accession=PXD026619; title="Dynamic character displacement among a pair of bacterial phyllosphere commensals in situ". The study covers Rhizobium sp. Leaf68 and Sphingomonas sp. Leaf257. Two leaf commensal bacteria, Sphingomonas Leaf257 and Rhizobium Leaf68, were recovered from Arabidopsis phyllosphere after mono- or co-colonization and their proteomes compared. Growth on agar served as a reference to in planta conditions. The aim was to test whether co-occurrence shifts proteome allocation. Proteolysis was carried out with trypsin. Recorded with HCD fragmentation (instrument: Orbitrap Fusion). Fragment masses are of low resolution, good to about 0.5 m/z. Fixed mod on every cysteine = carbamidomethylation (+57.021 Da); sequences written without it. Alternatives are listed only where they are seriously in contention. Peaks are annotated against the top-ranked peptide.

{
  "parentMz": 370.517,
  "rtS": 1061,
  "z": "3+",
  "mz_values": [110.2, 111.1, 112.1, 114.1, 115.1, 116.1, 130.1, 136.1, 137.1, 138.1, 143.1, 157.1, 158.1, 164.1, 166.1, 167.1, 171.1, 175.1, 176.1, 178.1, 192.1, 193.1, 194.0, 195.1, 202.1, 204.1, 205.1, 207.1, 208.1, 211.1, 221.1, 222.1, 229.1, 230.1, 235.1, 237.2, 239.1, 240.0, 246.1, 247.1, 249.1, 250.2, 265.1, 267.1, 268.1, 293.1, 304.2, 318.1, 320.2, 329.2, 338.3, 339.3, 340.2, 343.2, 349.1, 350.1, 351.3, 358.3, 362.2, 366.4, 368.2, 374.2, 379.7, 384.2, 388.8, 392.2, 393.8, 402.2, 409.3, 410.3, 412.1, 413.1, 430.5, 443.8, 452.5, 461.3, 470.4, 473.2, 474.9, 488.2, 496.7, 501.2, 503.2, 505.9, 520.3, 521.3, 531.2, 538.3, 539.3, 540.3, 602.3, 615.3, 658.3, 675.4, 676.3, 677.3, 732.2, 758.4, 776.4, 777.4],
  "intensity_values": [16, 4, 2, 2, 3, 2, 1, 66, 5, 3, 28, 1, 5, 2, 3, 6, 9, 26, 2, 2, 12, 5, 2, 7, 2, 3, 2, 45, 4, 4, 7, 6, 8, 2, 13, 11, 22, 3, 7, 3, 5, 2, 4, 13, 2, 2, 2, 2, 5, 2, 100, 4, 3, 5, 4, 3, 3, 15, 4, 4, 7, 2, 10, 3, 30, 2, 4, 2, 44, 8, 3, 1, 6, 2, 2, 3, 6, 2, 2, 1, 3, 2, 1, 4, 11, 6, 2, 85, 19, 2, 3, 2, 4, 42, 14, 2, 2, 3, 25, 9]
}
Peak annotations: Imm-H = 110.2; Imm-Y = 136.1; a2 = 143.1; b2 = 171.1; y1 = 175.1; y2 = 246.1; y5++ = 338.3; y6-H2O++ = 379.7; y6++ = 388.8; y3-NH3 = 392.2; y3 = 409.3; y3 iso1 = 410.3; y4-H2O = 520.3; y4 = 538.3; y4 iso1 = 539.3; y5 = 675.4; y5 iso1 = 676.3; y6 = 776.4; y6 iso1 = 777.4
Top hit: VAYTHEYAR
Confidence: firm, 99%
Modified residues: none; Elemental formula: C50H72N14O15; Intensity explained: 60%; Order taken from the database: V1-A2